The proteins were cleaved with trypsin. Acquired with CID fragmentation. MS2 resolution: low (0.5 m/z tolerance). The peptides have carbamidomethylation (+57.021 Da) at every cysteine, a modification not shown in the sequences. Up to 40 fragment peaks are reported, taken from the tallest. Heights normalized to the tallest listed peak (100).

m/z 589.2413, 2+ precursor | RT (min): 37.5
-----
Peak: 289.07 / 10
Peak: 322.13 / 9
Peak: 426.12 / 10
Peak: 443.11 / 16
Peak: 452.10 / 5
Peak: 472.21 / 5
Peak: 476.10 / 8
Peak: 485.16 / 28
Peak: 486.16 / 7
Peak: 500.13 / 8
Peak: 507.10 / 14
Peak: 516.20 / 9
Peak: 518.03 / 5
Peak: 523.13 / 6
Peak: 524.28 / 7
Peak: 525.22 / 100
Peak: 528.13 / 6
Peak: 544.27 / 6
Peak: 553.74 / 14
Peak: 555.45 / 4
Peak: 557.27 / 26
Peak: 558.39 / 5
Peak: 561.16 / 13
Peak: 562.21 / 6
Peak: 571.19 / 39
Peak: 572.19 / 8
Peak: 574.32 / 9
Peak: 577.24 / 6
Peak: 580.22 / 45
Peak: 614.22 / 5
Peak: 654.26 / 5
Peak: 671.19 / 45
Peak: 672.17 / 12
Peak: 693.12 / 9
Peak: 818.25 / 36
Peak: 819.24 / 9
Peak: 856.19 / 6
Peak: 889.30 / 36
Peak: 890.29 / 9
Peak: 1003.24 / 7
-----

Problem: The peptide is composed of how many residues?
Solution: The peptide is 10 residues long.

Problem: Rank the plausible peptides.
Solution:
  AGCAM[+15.9949]GEYFR (prob. 0.99)

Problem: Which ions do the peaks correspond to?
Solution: 289.07 b3, 322.13 y2, 485.16 y3, 486.16 y3 isotope, 507.10 b5, 516.20 y8-18^2+, 525.22 y8^2+, 553.74 y9^2+, 580.22 prec-18^2+, 614.22 y4, 654.26 y5-17, 671.19 y5, 672.17 y5 isotope, 693.12 b7, 818.25 y6, 819.24 y6 isotope, 856.19 b8, 889.30 y7, 890.29 y7 isotope, 1003.24 b9